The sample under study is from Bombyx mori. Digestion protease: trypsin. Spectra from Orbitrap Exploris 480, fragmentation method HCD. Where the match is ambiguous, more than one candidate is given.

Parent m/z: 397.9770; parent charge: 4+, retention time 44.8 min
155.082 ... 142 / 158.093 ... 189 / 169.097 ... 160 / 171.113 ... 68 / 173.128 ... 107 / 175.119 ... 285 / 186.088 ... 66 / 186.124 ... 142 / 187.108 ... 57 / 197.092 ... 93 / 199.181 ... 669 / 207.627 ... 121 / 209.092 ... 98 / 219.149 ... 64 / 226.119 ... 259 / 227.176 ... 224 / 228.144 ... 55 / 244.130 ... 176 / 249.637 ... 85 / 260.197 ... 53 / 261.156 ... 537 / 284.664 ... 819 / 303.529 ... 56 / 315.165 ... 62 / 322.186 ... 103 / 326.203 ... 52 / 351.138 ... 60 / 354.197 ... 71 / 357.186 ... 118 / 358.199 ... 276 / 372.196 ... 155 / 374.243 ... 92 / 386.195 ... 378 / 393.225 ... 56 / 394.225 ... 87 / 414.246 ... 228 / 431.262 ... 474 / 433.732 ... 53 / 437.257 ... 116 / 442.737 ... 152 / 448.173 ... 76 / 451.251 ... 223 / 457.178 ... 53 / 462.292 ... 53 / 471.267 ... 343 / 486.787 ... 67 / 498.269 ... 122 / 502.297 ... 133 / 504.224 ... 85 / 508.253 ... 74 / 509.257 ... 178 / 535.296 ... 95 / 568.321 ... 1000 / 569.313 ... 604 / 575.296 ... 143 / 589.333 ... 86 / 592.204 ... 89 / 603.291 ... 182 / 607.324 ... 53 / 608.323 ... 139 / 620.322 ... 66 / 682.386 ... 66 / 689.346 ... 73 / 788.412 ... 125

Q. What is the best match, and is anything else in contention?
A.
- RAEM[+15.9949]VK[+57.0215]LVSAGINK	fairly high, 90%

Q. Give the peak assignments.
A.
- y_2, 261.156
- y_3, 374.243
- y_4, 431.262
- y_5, 502.297
- y_6, 589.333
- b_2, 228.144
- b_3, 357.186
- b_4, 504.224
- b_5, 603.291
- b_6, 788.412
- b_7(2+), 451.251
- b_11(2+), 608.323
- y_2-NH3, 244.130
- b_6-NH3(2+), 386.195
- b_7-NH3(2+), 442.737
- b_9-H2O(2+), 535.296
- a_5, 575.296
- internal VSAG, 315.165

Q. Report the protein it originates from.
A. Vitellogenin (VG, Q27309), residues 1184 to 1197; it is shared, with other genes numbering 1.